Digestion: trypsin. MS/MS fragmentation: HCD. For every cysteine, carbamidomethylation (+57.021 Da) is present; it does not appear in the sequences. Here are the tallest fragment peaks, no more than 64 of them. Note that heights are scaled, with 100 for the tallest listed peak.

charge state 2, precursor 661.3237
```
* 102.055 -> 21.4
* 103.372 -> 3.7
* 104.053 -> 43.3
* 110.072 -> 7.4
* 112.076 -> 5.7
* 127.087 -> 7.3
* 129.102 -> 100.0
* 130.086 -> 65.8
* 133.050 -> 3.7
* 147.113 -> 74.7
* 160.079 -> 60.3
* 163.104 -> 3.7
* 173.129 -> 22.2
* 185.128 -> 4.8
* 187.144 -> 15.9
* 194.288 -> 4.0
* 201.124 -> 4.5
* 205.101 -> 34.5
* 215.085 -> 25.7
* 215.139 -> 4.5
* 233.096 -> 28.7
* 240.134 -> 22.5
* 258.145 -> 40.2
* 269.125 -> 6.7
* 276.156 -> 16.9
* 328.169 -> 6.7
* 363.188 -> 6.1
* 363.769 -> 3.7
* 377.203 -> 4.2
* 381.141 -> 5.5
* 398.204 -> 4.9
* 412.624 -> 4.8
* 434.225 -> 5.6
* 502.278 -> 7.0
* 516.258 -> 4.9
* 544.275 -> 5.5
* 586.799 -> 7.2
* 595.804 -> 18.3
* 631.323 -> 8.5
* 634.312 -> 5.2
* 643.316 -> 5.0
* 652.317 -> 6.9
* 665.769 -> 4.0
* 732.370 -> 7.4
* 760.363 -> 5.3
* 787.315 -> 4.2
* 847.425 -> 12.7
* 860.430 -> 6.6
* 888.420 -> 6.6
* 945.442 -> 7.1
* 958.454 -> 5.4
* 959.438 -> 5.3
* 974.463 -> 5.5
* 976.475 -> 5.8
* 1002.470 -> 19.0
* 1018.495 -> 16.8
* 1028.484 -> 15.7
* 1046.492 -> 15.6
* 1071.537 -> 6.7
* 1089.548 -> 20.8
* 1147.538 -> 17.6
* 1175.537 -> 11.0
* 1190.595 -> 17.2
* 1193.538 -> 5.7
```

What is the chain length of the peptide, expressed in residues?
Residues: 11.

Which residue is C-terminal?
It is lysine (K).

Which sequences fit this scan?
1. MTLEREQGTEK (0.99)

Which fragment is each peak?
y1 at 147.113; y2 at 276.156; y3 at 377.203; y4 at 434.225; y7 at 847.425; y8 at 976.475; y9 at 1089.548; y10 at 1190.595; y10++ at 595.804; b2 at 233.096; b5 at 631.323; b6 at 760.363; b7 at 888.420; b8 at 945.442; b9 at 1046.492; b10 at 1175.537; y1-H2O at 129.102; y1-NH3 at 130.086; y2-H2O at 258.145; y5-H2O at 544.275; y8-H2O at 958.454; y8-NH3 at 959.438; y9-H2O at 1071.537; y10-H2O++ at 586.799; b2-H2O at 215.085; b3-H2O at 328.169; b9-H2O at 1028.484; a2 at 205.101; a6 at 732.370; a7 at 860.430; a9 at 1018.495; a10 at 1147.538; prec-H2O++ at 652.317; int. TL-CO at 187.144; int. TL at 215.139; imm. E at 102.055; imm. M at 104.053

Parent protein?
A-kinase anchor protein 9 (Akap9, Q70FJ1), residues 2999 to 3009.

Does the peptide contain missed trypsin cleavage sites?
1, after R5.

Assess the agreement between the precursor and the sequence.
Error -1.1 ppm vs. calculated m/z 661.3245.

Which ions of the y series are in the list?
y1, y2, y3, y4, y7, y8, y9 and y10.